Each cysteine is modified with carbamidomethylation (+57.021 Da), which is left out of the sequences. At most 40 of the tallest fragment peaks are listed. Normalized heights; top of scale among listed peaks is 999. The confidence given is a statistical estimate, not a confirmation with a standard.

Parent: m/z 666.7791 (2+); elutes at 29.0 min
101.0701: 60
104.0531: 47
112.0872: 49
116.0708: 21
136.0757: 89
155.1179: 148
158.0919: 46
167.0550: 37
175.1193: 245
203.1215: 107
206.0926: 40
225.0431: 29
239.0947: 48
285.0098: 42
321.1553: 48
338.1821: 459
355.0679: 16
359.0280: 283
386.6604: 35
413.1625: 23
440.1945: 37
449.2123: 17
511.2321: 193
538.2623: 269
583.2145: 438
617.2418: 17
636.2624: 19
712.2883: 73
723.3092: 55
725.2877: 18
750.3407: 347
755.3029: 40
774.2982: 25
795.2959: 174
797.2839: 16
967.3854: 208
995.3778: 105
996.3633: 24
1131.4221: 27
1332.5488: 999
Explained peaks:
| m/z | ion |
|---|---|
| 101.0701 | Imm-Q |
| 104.0531 | Imm-M |
| 112.0872 | Imm-R-NH3 |
| 136.0757 | Imm-Y |
| 158.0919 | y1-NH3 |
| 175.1193 | y1 |
| 203.1215 | a2 |
| 321.1553 | y2-NH3 |
| 338.1821 | y2 |
| 449.2123 | y3-H2O |
| 538.2623 | y4 |
| 583.2145 | b5 |
| 617.2418 | y10^2+ |
| 636.2624 | y5-NH3 |
| 750.3407 | y6 |
| 795.2959 | b7 |
| 967.3854 | a9 |
| 995.3778 | b9 |
| 1332.5488 | precursor |
Proposed peptides:
  VMQSDPDAEYR and a sodium ion in place of a proton (+21.982 Da), position not fixed by the fragments	90%
Measured neutral mass: 1331.544 Da

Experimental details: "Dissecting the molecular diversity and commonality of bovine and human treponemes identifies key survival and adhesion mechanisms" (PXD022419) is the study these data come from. Conditions of this sample: material: cell pellet. The sample was digested using trypsin. Data were collected on Q Exactive.